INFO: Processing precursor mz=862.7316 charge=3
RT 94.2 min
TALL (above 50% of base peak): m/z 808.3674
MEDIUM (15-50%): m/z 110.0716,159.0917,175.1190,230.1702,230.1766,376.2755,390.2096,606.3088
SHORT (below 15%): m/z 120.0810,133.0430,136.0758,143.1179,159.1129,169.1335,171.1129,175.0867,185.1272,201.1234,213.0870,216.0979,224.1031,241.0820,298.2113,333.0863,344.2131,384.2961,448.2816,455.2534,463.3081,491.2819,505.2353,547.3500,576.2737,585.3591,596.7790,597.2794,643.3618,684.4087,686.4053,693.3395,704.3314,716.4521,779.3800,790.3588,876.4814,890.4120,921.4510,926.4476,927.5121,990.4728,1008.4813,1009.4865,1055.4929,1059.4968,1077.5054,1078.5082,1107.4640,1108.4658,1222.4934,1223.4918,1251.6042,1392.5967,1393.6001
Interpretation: (tmt)-NFDSDISSVGIDGC(cam)WQADSQR
Certainty: 0.99
Modified residues: a TMT 6/10/11-plex tag on the N-terminus and carbamidomethylation on C14 | Formula: C105[13C]4H165N30[15N]O40S | Error: +2.9 ppm | Share of listed intensity explained: 68% | Bonds covered: 17 of 20 | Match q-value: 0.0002 | Organism: Homo sapiens | Precursor neutral mass: 2585.173 Da
Annotated peaks:
ion	m/z
y1	175.1190
y3	390.2096
y4	505.2353
y5	576.2737
y6	704.3314
y7	890.4120
y9	1107.4640
y10	1222.4934
y12	1392.5967
b1	344.2131
b2	491.2819
b3	606.3088
b4	693.3395
b5	808.3674
b6	921.4510
b7	1008.4813
b10	1251.6042
b5-18	790.3588
b7-18	990.4728
b8-18	1077.5054
internal GI-28	143.1179
internal GI	171.1129
internal IS	201.1234
internal SQ	216.0979
internal DGC(cam)	333.0863
imm F	120.0810
imm C(cam)	133.0430
imm W	159.0917
tag ion	230.1702
b7 M+1	1009.4865
b8-18 M+1	1078.5082
y9 M+1	1108.4658
y10 M+1	1223.4918
y12 M+1	1393.6001

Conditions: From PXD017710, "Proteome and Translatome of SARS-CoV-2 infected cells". Sample from Homo sapiens. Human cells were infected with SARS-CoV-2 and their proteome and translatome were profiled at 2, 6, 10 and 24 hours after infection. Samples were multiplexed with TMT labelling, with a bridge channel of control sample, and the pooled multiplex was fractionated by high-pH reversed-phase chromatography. Conditions of this sample: run type: fraction series; material: cells; fraction: 3. Digestion: trypsin. Mass spectrometer Q Exactive HF, fragmentation HCD.